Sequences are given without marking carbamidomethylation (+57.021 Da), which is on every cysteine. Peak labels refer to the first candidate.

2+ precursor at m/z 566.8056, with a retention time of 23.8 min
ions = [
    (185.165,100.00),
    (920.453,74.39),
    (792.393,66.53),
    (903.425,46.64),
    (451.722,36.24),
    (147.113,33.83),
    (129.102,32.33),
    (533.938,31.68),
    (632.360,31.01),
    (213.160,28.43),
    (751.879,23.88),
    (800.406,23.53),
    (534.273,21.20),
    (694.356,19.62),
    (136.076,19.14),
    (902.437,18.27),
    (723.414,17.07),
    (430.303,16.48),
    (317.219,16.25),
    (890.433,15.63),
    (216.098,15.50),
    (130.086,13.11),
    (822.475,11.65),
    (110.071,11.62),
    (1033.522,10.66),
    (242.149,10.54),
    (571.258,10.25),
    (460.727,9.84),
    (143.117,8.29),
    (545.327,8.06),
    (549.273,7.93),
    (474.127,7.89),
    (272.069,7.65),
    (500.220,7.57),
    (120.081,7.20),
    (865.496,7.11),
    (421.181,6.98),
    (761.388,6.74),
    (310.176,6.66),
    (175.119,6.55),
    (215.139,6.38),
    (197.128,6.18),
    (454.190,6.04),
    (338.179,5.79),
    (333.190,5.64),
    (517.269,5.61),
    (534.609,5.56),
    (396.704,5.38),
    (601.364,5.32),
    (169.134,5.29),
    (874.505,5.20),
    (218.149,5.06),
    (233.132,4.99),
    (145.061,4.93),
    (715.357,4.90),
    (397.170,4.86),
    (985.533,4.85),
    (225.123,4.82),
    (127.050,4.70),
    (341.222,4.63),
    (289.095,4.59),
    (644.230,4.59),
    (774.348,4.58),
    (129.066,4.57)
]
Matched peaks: 129.102 y1-H2O, 130.086 y1-NH3, 147.113 y1, 185.165 a2, 213.160 b2, 242.149 int. IQ, 289.095 int. QC, 317.219 y3, 341.222 b3, 396.704 y7^2, 430.303 y4, 451.722 y8-H2O^2, 460.727 y8^2, 517.269 y9^2, 545.327 y5, 571.258 b5-NH3, 632.360 y6, 792.393 y7, 902.437 y8-H2O, 903.425 y8-NH3, 920.453 y8, 1033.522 y9
Peptide matches: {"VIQCSDLGLK": "99%"}
Molecular formula: C48H85N13O16S
Theoretical neutral mass: 1131.5958 Da
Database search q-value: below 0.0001
Observed mass: 1131.597 Da
Residues whose order the peaks leave open: G8-L9

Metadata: The specimen is from Scophthalmus maximus. Recorded for this sample: material: liver lipid droplets; time: 48 hours post-injection; treatment: PBS injection (control). Digest: trypsin. Acquired on Q Exactive HF with HCD.